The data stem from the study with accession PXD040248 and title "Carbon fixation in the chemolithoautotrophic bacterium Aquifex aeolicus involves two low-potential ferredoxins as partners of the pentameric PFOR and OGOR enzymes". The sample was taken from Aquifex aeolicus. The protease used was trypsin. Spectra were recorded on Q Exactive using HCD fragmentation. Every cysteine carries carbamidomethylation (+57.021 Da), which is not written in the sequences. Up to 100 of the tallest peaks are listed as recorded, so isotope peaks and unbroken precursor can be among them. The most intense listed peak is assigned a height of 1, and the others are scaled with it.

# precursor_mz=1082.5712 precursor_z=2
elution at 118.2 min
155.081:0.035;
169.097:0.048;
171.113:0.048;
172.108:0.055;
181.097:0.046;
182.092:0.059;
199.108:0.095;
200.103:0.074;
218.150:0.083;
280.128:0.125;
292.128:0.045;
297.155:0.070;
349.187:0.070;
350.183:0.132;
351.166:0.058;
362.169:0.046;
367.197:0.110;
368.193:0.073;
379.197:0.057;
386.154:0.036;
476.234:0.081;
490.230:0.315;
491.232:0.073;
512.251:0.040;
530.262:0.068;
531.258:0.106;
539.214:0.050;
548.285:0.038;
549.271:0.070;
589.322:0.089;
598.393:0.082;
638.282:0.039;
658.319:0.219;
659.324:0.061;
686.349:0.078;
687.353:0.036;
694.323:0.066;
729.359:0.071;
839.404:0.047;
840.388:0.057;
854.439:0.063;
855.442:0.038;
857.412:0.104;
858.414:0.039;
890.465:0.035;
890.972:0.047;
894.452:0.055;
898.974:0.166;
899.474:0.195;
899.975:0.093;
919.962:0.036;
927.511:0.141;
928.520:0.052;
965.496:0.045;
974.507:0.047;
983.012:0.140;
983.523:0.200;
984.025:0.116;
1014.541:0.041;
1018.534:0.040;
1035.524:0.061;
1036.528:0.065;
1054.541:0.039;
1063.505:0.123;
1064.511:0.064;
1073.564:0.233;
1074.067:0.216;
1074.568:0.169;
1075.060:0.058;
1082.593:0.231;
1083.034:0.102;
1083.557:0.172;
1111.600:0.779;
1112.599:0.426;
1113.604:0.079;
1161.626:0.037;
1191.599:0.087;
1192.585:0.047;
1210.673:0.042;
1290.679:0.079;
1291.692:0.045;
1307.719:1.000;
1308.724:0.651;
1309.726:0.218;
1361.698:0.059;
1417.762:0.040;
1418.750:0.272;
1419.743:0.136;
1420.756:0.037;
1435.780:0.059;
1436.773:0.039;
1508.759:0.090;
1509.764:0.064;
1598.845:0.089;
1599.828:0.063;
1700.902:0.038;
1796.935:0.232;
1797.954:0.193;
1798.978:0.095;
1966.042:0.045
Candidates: {"QAPAPTYQPVPSPQILEEAK": "99%"}
Theoretical neutral mass: 2163.1212 Da; Precursor mass error: +3.1 ppm; Bond coverage: 14 of 19; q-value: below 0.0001; Protein's organism: Aquifex aeolicus; Observed mass: 2163.128 Da; Stretches of unproven order: P5-T6, P13-I15, A19-K20
Fragment annotation:
  1307.72 y12
  1111.60 y10
  1308.72 y12 M+1
  1112.60 y10 M+1
  490.23 PTYQ internal
  1418.75 y13-NH3
  1073.56 p-H2O++
  1796.94 y16
  658.32 PAPTYQ internal
  1309.73 y12 M+2
  1074.07 p-H2O++ M+1
  899.47 y16++ M+1
  1074.57 p-H2O++ M+2
  898.97 y16++
  927.51 y8
  983.01 y18++
  1419.74 y13-NH3 M+1
  350.18 b4-H2O
  280.13 b3-NH3
  367.20 PAPT internal
  857.41 b8
  199.11 PT internal
  899.98 y16++ M+2
  1598.85 y14
  589.32 y5
  218.15 y2
  476.23 y4
  1290.68 y12-NH3
  1113.60 y10 M+2
  686.35 PTYQPV internal
  200.10 b2
  368.19 b4
  491.23 PTYQ internal M+1
  729.36 b7
  549.27 b6-NH3
  297.16 b3
  530.26 PAPTY internal
  1036.53 b10-H2O M+1
  659.32 PAPTYQ internal M+1
  1035.52 b10-H2O
  182.09 b2-H2O
  1435.78 y13
  351.17 b4-NH3
  1075.06 p-H2O++ M+3
  840.39 b8-NH3
  172.11 a2
  928.52 y8 M+1
  169.10 AP internal
  171.11 PT-CO internal
  839.40 b8-H2O
  974.51 y18-NH3++
  890.97 y16-NH3++ M+1
  181.10 PT-H2O internal
  362.17 PTY internal
  292.13 YQ internal
  1291.69 y12-NH3 M+1
  1210.67 y11
  1014.54 y9
  1417.76 y13-H2O
  1018.53 y19++
  1436.77 y13 M+1
  858.41 b8 M+1
  548.29 b6-H2O
  1420.76 y13-NH3 M+2
  687.35 PTYQPV internal M+1
  890.47 y16-NH3++